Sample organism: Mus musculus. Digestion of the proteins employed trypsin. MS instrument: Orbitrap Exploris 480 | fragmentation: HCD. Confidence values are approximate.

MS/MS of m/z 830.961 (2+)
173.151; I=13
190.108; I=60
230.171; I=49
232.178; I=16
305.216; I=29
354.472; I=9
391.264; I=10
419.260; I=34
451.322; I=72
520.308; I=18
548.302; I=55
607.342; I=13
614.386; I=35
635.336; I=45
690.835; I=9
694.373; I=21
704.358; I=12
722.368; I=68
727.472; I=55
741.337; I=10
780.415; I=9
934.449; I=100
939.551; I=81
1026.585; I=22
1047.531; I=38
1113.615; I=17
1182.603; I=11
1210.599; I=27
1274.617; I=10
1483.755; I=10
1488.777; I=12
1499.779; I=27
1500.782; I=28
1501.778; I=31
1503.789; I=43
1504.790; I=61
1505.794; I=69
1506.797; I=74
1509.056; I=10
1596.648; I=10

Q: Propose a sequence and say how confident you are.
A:
1. [TMTpro]-NESSPDLYK[TMTpro]: 0.99

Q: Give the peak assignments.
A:
305.216,intact tag
391.264,a(1)
419.260,b(1)
451.322,y(1)
520.308,a(2)
548.302,b(2)
607.342,a(3)
614.386,y(2)
635.336,b(3)
694.373,a(4)
704.358,b(4)-H2O
722.368,b(4)
727.472,y(3)
934.449,b(6)
939.551,y(5)
1026.585,y(6)
1047.531,b(7)
1113.615,y(7)
1182.603,a(8)
1210.599,b(8)

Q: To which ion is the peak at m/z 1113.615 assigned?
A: The identity of the m/z 1113.615 peak is y(7): the last 7 residues (SSPDLYK), charge 1+.

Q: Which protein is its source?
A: Ubiquitin carboxyl-terminal hydrolase 11 (Usp11, Q99K46), residues 822 to 830.

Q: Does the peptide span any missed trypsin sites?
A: Count: 0.